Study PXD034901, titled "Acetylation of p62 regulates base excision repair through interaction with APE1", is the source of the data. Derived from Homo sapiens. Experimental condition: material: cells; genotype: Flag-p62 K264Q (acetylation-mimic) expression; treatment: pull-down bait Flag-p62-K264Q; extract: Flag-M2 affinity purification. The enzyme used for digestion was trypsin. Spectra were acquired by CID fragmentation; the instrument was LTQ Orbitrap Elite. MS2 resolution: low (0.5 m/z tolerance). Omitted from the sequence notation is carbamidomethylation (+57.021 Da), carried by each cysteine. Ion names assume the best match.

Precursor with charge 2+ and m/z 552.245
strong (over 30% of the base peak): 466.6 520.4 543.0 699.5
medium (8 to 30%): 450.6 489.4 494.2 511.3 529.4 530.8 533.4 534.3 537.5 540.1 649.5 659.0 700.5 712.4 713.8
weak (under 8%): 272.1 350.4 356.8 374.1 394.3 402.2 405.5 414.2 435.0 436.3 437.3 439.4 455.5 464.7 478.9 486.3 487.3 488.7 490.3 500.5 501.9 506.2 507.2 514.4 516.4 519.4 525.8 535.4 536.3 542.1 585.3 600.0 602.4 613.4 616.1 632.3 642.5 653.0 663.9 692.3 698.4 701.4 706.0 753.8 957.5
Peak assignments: {"b3-18": 374.1, "y3": 450.6, "precursor-18(2+)": 543.0, "y5": 712.4, "b7": 957.5}
Suggested sequence: (+27.99)-M(+15.99)TDFDRFK (35%)
Neutral mass: 1102.475 Da